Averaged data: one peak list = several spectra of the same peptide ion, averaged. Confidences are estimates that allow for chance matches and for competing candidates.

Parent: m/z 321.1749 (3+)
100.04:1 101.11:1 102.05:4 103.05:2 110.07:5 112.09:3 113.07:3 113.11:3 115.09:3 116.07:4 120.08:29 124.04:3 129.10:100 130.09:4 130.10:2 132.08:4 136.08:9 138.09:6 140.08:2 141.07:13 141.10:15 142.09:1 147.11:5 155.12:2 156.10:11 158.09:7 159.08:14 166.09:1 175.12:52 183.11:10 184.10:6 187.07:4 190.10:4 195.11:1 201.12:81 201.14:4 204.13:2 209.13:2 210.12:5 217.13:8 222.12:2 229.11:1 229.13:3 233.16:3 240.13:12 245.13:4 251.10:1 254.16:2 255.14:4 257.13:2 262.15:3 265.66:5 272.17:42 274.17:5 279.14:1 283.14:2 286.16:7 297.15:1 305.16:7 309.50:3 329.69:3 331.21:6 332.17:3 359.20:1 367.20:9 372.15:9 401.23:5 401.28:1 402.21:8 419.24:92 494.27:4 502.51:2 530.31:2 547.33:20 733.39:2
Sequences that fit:
  DLGEKPFR (high, 95%)
Formula: C43H68N12O13
Calculated mass: 960.5029 Da
Backbone bonds with an ion: 4 of 7
Fragment annotation: 101.11 = imm. K | 102.05 = imm. E | 112.09 = imm. R-NH3 | 120.08 = imm. F | 158.09 = y1-NH3 | 159.08 = internal-GE-CO | 175.12 = y1 | 187.07 = internal-GE | 201.12 = a2 | 210.12 = y3++ | 217.13 = internal-PF-CO | 229.11 = b2 | 245.13 = internal-PF | 265.66 = y4-NH3++ | 274.17 = y4++ | 305.16 = y2-NH3 | 329.69 = y5-H2O++ | 367.20 = y6++ | 401.23 = y3-H2O | 402.21 = y3-NH3 | 419.24 = y3 | 530.31 = y4-NH3 | 547.33 = y4 | 733.39 = y6

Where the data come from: Sample from Escherichia coli. Fragment ions were generated by HCD.